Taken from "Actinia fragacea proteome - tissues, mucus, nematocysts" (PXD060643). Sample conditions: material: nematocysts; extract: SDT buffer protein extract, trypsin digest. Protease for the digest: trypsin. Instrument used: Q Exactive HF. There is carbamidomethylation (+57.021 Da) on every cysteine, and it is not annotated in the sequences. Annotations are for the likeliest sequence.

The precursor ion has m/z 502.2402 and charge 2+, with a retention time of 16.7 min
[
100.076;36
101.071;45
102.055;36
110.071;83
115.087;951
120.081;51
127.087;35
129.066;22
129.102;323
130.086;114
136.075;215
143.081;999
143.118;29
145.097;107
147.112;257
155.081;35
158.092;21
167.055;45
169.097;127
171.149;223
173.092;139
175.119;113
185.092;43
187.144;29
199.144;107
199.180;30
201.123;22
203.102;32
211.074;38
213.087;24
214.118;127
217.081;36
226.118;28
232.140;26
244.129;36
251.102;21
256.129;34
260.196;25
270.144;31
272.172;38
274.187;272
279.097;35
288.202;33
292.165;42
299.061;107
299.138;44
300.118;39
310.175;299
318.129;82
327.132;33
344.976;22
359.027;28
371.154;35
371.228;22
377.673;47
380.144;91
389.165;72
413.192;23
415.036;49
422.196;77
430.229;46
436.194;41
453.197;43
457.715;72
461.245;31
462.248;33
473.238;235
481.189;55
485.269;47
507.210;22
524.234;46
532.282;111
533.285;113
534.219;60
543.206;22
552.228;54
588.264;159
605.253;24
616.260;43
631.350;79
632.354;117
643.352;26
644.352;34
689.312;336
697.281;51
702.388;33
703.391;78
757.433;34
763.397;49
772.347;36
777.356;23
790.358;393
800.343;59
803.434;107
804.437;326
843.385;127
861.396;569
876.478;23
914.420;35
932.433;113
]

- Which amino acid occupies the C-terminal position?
  It is lysine (K).

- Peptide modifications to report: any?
  No, none.

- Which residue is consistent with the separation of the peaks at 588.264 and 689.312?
  The separation is 101.048, consistent with threonine (T) at residue mass 101.048.

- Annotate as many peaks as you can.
  a2 115.087, y1-H2O 129.102, y1-NH3 130.086, imm(Y) 136.075, b2 143.081, internal-AT-CO 145.097, y1 147.112, internal-AT-H2O 155.081, internal-AT 173.092, internal-TT-H2O 185.092, internal-TT 203.102, b3 214.118, internal-TD 217.081, internal-AAT-H2O 226.118, internal-AAT 244.129, internal-DY-CO 251.102, internal-DY 279.097, y2-H2O 292.165, internal-YY-CO 299.138, internal-TTD-H2O 300.118, y2 310.175, internal-TTD 318.129, internal-YY 327.132, internal-TDY 380.144, internal-ATTD 389.165, y7-H2O²⁺ 422.196, y8-H2O²⁺ 457.715, y3 473.238, internal-TTDY 481.189, internal-TDYY 543.206, y4 588.264, y5 689.312, y6-H2O 772.347, y6 790.358, y7-H2O 843.385, y7 861.396, y8-H2O 914.420, y8 932.433

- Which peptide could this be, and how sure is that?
  AAATTDYYK - almost certain

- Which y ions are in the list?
  y1, y2, y3, y4, y5, y6, y7 and y8.

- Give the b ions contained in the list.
  b2 and b3.